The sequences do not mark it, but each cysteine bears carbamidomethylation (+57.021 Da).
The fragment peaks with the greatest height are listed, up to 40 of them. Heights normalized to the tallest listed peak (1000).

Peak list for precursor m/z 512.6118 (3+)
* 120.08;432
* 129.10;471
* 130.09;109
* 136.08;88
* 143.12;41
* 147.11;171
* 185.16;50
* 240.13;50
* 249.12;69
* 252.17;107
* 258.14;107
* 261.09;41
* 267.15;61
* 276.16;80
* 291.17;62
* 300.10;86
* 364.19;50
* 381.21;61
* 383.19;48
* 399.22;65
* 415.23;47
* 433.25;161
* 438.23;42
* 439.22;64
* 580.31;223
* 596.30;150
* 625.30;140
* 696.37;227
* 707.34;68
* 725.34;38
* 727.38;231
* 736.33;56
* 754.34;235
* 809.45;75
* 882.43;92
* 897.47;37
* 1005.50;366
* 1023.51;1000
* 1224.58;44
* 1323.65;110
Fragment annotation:
- 120.08: imm. F
- 129.10: y1-H2O
- 130.09: y1-NH3
- 147.11: y1
- 258.14: y2-NH3
- 364.19: y6++
- 383.19: int(PVEG)
- 399.22: int(VEGI)
- 415.23: y4-H2O
- 580.31: y5
- 696.37: b7
- 727.38: y6
- 809.45: b8
Top hit: NAKPVEGIFFGTQK
How sure: probable
Modified residues: none; Elemental formula: C71H110N18O20; Monoisotopic mass: 1534.8144 Da; Mass error: -0.5 ppm; Intensity explained: 40%; Measured neutral mass: 1534.814 Da; Order taken from the database: N1-G7, F10-Q13

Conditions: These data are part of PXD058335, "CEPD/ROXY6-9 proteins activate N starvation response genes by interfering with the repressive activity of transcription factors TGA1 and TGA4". Sample origin: Arabidopsis thaliana. The sample: strain: Col-0; material: root; treatment: biotin 150 µM, 1 h; extract: streptavidin pull-down of biotinylated proteins. Digest: trypsin. Acquired on Q Exactive HF. These are deconvoluted peaks, so an ion of higher charge, the precursor included, can appear at its 1+ m/z.